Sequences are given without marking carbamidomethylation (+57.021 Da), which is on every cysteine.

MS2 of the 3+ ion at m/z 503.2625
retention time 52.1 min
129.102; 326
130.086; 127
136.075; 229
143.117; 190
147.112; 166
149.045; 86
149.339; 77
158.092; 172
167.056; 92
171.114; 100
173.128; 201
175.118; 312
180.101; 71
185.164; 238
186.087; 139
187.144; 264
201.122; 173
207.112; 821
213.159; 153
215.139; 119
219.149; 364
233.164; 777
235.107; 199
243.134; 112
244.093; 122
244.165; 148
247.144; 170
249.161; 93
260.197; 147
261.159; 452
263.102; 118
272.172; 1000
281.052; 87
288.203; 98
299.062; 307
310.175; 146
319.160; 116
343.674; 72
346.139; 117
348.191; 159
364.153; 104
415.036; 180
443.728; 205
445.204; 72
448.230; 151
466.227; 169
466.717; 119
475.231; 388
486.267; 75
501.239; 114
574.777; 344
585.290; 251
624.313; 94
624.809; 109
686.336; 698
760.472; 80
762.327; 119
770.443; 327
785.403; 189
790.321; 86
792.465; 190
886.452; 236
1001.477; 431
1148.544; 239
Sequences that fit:
  LFVFDTVTHSWR - firm, 99%
Modifications: none | Elemental formula: C72H102N18O18 | Monoisotopic mass: 1506.7619 Da | Mass error: +2.5 ppm | Bonds covered: 9 of 11 | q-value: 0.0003 | Neutral mass: 1506.766 Da | Residues the ladder does not order: L1-F2, S10-W11
Peak assignments:
y1-NH3: 158.092
y1: 175.118
a2: 233.164
b2: 261.159
y5^2+: 343.674
y7^2+: 443.728
y3: 448.230
y8^2+: 501.239
y9^2+: 574.777
y4: 585.290
y10^2+: 624.313
y10^2+ isotope: 624.809
y5: 686.336
y6: 785.403
y7: 886.452
y8: 1001.477
y9: 1148.544

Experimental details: Recorded for this sample: organism: Dichocoenia stokesii; material: coral nubbin (tissue with skeleton). Enzyme used for proteolysis: trypsin. Measured on Orbitrap Fusion Lumos.